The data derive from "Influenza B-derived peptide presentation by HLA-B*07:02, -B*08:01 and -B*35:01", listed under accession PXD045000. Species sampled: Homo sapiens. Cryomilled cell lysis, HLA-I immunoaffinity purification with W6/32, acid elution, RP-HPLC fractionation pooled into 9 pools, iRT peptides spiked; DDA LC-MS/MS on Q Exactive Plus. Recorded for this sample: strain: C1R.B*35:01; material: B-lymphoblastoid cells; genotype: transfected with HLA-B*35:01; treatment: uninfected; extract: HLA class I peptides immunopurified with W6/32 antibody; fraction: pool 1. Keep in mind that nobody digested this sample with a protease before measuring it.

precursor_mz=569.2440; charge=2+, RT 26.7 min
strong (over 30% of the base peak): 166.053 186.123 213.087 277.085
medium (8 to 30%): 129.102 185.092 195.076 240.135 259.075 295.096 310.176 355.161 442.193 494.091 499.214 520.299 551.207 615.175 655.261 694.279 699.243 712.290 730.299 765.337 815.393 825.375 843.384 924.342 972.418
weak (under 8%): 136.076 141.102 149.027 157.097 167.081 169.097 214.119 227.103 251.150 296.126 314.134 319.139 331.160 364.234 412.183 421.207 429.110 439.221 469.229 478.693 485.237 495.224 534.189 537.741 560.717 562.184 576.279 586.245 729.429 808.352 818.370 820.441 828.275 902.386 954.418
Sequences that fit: {"SPEQGSSGIEM(ox)": "98%"}
Monoisotopic mass: 1136.4656 Da | Matched intensity: 51% | Bonds covered: 8 of 10 | Taxon: Homo sapiens
What each peak is: 166.053 is y1; 277.085 is y2-H2O; 730.299 is b8; 712.290 is b8-H2O; 825.375 is b9-H2O; 295.096 is y2; 843.384 is b9; 499.214 is b5; 815.393 is a9; 442.193 is b4; 355.161 is int(PEQ); 972.418 is b10; 185.092 is b2; 227.103 is int(PE); 586.245 is b6; 954.418 is b10-H2O; 157.097 is a2; 412.183 is int(PEQG); 314.134 is b3; 167.081 is b2-H2O; 296.126 is b3-H2O